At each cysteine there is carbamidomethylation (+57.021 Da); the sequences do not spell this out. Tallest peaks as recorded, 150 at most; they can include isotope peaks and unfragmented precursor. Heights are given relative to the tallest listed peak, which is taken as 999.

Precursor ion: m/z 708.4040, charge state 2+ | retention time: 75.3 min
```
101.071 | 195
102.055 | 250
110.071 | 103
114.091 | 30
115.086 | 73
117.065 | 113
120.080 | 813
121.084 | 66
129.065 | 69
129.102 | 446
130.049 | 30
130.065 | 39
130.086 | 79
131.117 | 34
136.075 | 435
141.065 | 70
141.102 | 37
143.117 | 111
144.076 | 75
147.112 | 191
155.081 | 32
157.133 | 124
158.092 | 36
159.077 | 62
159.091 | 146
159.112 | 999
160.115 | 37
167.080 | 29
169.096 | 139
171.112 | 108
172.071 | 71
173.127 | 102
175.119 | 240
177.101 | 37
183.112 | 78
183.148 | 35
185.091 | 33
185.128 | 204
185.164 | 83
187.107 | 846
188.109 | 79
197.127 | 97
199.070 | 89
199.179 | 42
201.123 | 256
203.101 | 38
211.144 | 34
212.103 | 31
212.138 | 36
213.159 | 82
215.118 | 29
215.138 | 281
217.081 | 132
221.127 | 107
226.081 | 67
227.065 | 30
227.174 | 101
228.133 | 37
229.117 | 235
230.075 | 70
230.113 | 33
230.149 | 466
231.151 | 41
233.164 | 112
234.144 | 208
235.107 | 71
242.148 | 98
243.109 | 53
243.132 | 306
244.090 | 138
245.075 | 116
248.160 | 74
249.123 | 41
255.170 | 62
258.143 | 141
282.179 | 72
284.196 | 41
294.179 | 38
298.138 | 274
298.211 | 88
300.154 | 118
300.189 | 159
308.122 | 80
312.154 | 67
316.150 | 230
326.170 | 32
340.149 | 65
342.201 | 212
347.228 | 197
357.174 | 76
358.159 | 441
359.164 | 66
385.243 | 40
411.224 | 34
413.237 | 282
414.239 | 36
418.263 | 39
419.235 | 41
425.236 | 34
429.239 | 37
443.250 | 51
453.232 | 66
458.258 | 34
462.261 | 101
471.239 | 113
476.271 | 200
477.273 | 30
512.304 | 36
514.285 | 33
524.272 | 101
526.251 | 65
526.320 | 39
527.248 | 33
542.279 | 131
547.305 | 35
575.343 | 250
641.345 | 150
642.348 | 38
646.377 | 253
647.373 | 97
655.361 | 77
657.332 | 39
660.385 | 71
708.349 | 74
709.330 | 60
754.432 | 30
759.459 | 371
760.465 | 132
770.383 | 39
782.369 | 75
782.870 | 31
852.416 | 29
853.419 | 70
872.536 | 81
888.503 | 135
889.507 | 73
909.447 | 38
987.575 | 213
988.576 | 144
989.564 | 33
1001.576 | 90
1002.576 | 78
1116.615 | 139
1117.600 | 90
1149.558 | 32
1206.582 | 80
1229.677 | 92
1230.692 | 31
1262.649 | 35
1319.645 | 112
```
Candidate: SVLEDIIAVEISK
Estimated confidence: 99%
PTMs: none
Formula: C63H110N14O22
Precursor mass error: +1.1 ppm
Share of listed intensity explained: 40%
Backbone bonds with an ion: 11 of 12
From protein: RNA helicase (PHATRDRAFT_27821, B7G0R3)
Location: 388-400
Taxon: Phaeodactylum tricornutum
Measured neutral mass: 1414.793 Da
Order taken from the database: S1-V2
Peak assignments: 102.055 -> imm E, 129.102 -> y1-18, 130.086 -> y1-17, 147.112 -> y1, 159.112 -> a2, 160.115 -> a2 13C, 169.096 -> b2-18, 187.107 -> b2, 188.109 -> b2 13C, 234.144 -> y2, 282.179 -> b3-18, 284.196 -> int. IAV, 298.211 -> int. IIA, 300.154 -> int. AVE, 300.189 -> b3, 340.149 -> int. LED-18, 342.201 -> int. VLE, 347.228 -> y3, 358.159 -> int. LED, 359.164 -> int. LED 13C, 411.224 -> b4-18, 413.237 -> int. DIIA, 414.239 -> int. DIIA 13C, 429.239 -> b4, 458.258 -> y4-18, 476.271 -> y4, 477.273 -> y4 13C, 526.251 -> b5-18, 575.343 -> y5, 646.377 -> y6, 657.332 -> b6, 759.459 -> y7, 760.465 -> y7 13C, 872.536 -> y8, 987.575 -> y9, 988.576 -> y9 13C, 1116.615 -> y10, 1229.677 -> y11

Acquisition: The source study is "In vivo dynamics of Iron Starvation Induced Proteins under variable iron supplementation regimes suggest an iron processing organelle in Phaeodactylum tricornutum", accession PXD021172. organism=Phaeodactylum tricornutum. Recorded for this sample: material: cells. Digested with trypsin. Acquisition was done on Q Exactive Plus.